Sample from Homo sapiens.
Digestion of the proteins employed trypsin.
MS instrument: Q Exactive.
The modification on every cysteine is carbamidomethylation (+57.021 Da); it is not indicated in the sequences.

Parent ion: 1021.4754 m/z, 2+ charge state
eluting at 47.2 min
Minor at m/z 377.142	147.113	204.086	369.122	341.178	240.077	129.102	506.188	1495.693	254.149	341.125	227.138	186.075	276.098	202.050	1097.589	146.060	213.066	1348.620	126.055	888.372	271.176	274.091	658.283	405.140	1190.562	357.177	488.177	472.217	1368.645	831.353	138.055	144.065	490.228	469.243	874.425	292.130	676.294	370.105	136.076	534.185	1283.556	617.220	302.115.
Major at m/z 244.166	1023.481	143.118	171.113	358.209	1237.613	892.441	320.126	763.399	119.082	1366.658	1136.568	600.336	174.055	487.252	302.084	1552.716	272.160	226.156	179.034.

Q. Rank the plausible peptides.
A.
* GITW[+31.9898]GEETLMEYLENPK: fairly high

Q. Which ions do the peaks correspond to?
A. 129.102 (y1-H2O), 136.076 (Imm-Y), 143.118 (a2), 147.113 (y1), 171.113 (b2), 226.156 (y2-H2O), 227.138 (y2-NH3), 244.166 (y2), 254.149 (b3-H2O), 272.160 (b3), 276.098 (int(W[+31.9898]G)), 292.130 (int(TW[+31.9898]-CO)), 302.115 (int(TW[+31.9898]-H2O)), 320.126 (int(TW[+31.9898])), 341.178 (y3-NH3), 357.177 (int(LEN)), 358.209 (y3), 405.140 (int(W[+31.9898]GE)), 469.243 (y4-H2O), 472.217 (b4-H2O), 487.252 (y4), 490.228 (b4), 506.188 (int(TW[+31.9898]GE)), 534.185 (int(W[+31.9898]GEE)), 600.336 (y5), 658.283 (b6-H2O), 676.294 (b6), 763.399 (y6), 874.425 (y7-H2O), 888.372 (b8-H2O), 892.441 (y7), 1023.481 (y8), 1136.568 (y9), 1237.613 (y10), 1366.658 (y11), 1495.693 (y12), 1552.716 (y13)

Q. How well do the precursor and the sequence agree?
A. Compared with the calculated m/z (1021.4748), the error amounts to +0.6 ppm.

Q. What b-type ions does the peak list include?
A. b2, b3, b4 and b6.